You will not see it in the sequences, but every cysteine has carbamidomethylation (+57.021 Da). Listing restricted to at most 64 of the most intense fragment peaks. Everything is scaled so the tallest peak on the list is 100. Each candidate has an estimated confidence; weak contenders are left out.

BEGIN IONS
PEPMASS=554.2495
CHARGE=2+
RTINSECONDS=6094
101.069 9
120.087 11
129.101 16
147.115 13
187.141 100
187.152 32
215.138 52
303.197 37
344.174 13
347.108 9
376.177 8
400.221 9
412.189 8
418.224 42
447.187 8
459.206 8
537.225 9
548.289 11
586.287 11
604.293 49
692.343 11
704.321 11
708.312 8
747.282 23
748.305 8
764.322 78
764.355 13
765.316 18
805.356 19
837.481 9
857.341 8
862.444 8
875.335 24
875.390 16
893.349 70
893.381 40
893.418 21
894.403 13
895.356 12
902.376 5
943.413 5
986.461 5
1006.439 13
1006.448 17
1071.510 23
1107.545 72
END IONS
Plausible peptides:
1. TLECGEN[Deamidated]GVK (98%)
Calculated mass: 1106.4914 Da; Error: -6.3 ppm; Explained intensity: 39%; Bonds covered: 6 of 9; Source protein: Succinyl-diaminopimelate desuccinylase (dapE, O25002); Taxon: Helicobacter pylori; Order taken from the database: G5-E6, N7-V9
Fragment annotation: 187.14 -> a2; 764.32 -> y7; 215.14 -> b2; 604.29 -> y6; 418.22 -> y4; 1006.45 -> y9; 129.10 -> y1-H2O; 147.12 -> y1; 586.29 -> y6-H2O; 400.22 -> y4-H2O; 447.19 -> y8^2

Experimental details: Recorded for this sample: organism: Helicobacter pylori. Protein digestion was performed with trypsin.